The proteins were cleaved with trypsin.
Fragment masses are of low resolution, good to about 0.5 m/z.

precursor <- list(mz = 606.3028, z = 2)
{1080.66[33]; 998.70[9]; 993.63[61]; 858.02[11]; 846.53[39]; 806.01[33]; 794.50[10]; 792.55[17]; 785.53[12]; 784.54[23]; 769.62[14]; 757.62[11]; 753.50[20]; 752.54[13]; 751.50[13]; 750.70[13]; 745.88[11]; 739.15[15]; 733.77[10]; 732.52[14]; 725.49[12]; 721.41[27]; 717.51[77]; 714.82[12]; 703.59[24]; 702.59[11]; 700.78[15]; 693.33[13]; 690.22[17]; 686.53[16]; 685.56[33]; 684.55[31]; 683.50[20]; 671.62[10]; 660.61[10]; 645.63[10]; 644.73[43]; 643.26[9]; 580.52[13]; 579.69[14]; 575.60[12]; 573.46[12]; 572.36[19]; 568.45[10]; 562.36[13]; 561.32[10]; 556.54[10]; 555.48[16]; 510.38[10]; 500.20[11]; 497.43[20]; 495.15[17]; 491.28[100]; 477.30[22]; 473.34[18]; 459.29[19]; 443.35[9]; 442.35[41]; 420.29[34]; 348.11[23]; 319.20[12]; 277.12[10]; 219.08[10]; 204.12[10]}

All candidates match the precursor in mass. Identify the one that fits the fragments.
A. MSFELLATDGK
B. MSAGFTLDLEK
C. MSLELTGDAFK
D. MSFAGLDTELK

A, sequence MSFELLATDGK. How many b and y ions does each candidate match? 13 for A, 4 for B, 7 for C and 5 for D.

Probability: 99%
Peak annotations: 204.12 = y2, 319.20 = y3, 420.29 = y4, 491.28 = y5, 717.51 = y7, 846.53 = y8, 993.63 = y9, 497.43 = y9 2+, 1080.66 = y10, 219.08 = b2, 495.15 = b4, 721.41 = b6, 792.55 = b7, 473.34 = y5-H2O, 477.30 = b4-H2O